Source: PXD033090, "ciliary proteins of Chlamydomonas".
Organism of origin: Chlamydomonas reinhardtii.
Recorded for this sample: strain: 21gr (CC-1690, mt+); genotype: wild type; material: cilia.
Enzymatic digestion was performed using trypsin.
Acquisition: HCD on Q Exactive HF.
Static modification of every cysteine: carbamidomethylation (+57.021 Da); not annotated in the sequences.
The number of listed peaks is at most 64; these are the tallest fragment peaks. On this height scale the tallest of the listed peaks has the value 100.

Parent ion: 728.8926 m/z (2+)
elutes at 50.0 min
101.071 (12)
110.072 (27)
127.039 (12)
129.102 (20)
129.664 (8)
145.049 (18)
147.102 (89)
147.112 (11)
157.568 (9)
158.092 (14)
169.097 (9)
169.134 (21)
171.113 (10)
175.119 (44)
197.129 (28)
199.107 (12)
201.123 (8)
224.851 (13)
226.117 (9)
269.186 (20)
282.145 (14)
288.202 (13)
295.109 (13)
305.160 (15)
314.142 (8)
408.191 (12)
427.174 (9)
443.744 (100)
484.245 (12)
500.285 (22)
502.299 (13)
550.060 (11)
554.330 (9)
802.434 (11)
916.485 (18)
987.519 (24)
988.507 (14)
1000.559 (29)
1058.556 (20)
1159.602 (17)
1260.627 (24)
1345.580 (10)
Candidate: VPTTAANAASEGVIR - very strong, 99%
Modified residues: none
Elemental formula: C61H105N19O22
Monoisotopic mass: 1455.7682 Da
Cleavages seen: 8 of 14
From protein: Kinesin motor domain-containing protein (CHLRE_16g660900v5, A0A2K3CTI1)
Fragment assignments: 158.092 y1-NH3, 169.134 a2, 175.119 y1, 197.129 b2, 288.202 y2, 802.434 y8, 916.485 y9, 987.519 y10, 1058.556 y11, 1159.602 y12